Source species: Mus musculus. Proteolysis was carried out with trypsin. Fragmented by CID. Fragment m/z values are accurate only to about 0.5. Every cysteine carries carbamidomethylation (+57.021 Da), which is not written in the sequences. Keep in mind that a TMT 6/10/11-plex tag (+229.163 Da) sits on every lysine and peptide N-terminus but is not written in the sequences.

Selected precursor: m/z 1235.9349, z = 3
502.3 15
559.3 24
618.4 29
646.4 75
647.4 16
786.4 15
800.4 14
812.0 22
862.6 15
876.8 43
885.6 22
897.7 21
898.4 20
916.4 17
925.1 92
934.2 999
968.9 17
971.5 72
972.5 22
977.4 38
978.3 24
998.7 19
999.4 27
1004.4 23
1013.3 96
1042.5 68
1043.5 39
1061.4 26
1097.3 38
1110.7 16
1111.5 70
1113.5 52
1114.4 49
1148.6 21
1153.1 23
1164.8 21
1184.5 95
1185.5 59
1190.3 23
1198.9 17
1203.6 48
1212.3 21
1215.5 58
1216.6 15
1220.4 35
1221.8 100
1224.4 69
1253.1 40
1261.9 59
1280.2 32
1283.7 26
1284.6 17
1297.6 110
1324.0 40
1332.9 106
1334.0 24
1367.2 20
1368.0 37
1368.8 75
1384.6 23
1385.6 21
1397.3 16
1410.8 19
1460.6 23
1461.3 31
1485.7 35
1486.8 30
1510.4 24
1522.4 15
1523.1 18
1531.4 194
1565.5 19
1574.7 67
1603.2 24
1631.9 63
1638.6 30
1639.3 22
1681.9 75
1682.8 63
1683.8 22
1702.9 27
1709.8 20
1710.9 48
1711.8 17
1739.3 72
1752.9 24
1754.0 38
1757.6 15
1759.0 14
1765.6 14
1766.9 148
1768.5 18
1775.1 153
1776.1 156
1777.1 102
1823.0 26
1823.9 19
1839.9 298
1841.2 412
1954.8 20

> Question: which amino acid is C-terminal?
Residue: arginine (R).

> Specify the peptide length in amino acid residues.
Residues: 37.

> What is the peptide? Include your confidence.
GGTGGSPGSSSSSGSSREDSAPVTTVAAAGQVQQQQR
Conf.: 99%
Other possibilities: none found

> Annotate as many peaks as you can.
  502.3 b4
  646.4 b6
  647.4 b6 iso1
  800.4 b8
  812.0 b17(2+)
  925.1 b19-H2O(2+)
  934.2 b19(2+)
  971.5 y8
  972.5 y8 iso1
  977.4 b20(2+)
  1013.3 b21(2+)
  1113.5 y10
  1148.6 b12
  1184.5 y11
  1185.5 y11 iso1
  1283.7 y12
  1284.6 y12 iso1
  1332.9 b28(2+)
  1384.6 y13
  1385.6 y13 iso1
  1485.7 y14
  1486.8 y14 iso1
  1510.4 b32(2+)
  1752.9 y17
  1823.0 y18-NH3
  1823.9 y18-NH3 iso1
  1839.9 y18

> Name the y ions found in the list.
y8, y10, y11, y12, y13, y14, y17 and y18.

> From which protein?
Protein phosphatase 1 regulatory subunit 14C (Ppp1r14c, Q8R4S0), residues 28 to 64.

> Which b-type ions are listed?
b4, b6, b8, b12, b17, b19, b20, b21, b28 and b32.

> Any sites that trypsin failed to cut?
1, located after R17.